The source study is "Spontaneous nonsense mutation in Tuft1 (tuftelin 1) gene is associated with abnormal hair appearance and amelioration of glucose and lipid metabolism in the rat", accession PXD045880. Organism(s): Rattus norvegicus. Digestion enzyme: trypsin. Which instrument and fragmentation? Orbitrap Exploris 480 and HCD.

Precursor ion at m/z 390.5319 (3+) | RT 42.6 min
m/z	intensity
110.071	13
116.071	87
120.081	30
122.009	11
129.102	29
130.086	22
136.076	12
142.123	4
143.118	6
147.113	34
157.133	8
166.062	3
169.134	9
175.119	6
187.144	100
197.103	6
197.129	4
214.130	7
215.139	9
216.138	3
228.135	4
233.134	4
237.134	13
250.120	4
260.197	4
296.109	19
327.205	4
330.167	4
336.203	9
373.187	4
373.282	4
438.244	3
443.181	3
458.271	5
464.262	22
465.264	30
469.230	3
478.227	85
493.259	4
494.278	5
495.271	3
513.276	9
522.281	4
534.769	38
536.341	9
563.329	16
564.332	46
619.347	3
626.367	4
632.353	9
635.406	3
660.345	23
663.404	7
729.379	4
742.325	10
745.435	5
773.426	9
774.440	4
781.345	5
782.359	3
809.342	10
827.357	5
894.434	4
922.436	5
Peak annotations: y1 = 147.11, y2 = 296.11, y3 = 443.18, y6 = 742.33, y8(2+) = 478.23, y9(2+) = 534.77, b2 = 215.14, b6 = 626.37, y1-H2O = 129.10, y1-NH3 = 130.09, b2-H2O = 197.13, a2 = 187.14, int. GR = 214.13, imm(F) = 120.08
Peptide call: TLGRPTTFC[+45.9877]K (near certain)
PTMs: methylthio (MMTS) blocking on C9
Formula: C50H84N14O14S2
Theoretical neutral mass: 1168.5733 Da
Error: +0.5 ppm
Cleavages seen: 7 of 9
From protein: glucuronosyltransferase (Ugt2a3, A6KU29)
Taxon: Rattus norvegicus